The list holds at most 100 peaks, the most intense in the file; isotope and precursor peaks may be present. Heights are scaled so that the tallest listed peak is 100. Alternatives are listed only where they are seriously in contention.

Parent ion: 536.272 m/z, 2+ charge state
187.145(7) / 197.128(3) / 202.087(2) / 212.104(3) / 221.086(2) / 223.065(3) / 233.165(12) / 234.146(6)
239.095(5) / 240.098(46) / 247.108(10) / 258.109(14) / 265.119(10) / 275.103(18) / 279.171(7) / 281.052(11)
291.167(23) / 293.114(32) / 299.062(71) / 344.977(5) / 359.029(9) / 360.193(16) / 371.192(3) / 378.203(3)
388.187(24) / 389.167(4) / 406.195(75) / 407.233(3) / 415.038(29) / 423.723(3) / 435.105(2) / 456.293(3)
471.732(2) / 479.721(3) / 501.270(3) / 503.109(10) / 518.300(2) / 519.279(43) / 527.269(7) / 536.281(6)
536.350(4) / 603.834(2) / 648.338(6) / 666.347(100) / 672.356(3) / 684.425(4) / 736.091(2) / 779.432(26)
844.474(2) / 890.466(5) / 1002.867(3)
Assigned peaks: no ion series assigned
ID: no confident match
Measured neutral mass: 1070.529 Da

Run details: Derived from Saccharomyces cerevisiae. Conditions of this sample: material: affinity pull-down eluate. The proteins underwent trypsin digestion. Recorded on Orbitrap Fusion Lumos. Processing: isotope clusters collapsed and converted to charge 1; other peaks left as measured.